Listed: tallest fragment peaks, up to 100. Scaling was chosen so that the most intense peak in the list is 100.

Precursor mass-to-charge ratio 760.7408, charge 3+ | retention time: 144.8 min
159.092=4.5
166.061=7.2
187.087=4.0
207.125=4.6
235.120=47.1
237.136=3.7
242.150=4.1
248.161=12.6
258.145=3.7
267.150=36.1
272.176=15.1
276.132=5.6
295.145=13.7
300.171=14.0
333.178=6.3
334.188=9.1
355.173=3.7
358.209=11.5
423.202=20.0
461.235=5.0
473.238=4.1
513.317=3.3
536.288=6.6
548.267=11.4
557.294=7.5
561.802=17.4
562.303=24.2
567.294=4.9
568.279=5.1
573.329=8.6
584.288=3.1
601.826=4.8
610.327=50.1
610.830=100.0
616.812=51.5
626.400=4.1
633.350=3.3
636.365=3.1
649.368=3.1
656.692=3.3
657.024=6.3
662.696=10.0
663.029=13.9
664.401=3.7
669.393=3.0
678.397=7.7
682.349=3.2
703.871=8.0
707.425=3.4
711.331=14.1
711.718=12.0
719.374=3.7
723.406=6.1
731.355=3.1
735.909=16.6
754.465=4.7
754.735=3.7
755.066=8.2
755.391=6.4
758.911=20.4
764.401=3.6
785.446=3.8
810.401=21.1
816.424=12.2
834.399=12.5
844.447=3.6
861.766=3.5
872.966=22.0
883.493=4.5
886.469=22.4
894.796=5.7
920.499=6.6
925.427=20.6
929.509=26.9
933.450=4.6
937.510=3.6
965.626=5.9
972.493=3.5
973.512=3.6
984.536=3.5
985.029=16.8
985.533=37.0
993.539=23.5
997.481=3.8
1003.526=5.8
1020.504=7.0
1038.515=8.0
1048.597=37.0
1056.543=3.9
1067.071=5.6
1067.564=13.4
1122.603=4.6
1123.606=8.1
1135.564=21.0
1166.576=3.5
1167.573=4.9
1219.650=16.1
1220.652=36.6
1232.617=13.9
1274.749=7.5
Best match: FFQLLDRKPPIDVYSGAGEK (almost certain, 99%)
Elemental formula: C106H162N26O30 | Mass error: +2.4 ppm | Intensity explained: 47% | Source protein: Bile salt export pump (Abcb11, Q9QY30) | Position in protein: 1051-1070 | Species: Mus musculus | Stretches of unproven order: G16-A17, G18-K20
Interpreted peaks: 333.178 [y3], 461.235 [y5], 548.267 [y6], 711.331 [y7], 810.401 [y8], 925.427 [y9], 1038.515 [y10], 1135.564 [y11], 1232.617 [y12], 616.812 [y12²⁺], 758.911 [y14²⁺], 816.424 [y15²⁺], 872.966 [y16²⁺], 929.509 [y17²⁺], 993.539 [y18²⁺], 662.696 [y18³⁺], 1067.071 [y19²⁺], 711.718 [y19³⁺], 295.145 [b2], 423.202 [b3], 536.288 [b4], 649.368 [b5], 764.401 [b6], 920.499 [b7], 1048.597 [b8], 573.329 [b9²⁺], 678.397 [b11²⁺], 735.909 [b12²⁺], 785.446 [b13²⁺], 258.145 [y2-H2O], 1020.504 [y10-H2O], 984.536 [y18-H2O²⁺], 985.029 [y18-NH3²⁺], 669.393 [b11-H2O²⁺], 267.150 [a2], 754.735 [p-H2O³⁺], 755.066 [p-NH3³⁺], 242.150 [QL internal], 276.132 [FQ internal], 513.317 [LDRK internal], 663.029 [y18³⁺ iso1], 1067.564 [y19²⁺ iso1]
Probable co-eluting peptide: IWPHVYSFLQTK [z=2] - 248.161 [y2], 300.171 [b2], 633.350 [b5], 723.406 [y6], 886.469 [y7], 985.533 [y8], 1122.603 [y9], 1219.650 [y10]

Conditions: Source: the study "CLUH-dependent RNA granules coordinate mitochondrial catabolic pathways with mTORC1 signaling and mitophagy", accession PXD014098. The biological source of the sample is Mus musculus. Experimental condition: material: primary hepatocytes; genotype: liver-specific Cluh knockout. Protein cleavage by trypsin. Run on Q Exactive, fragmented with HCD.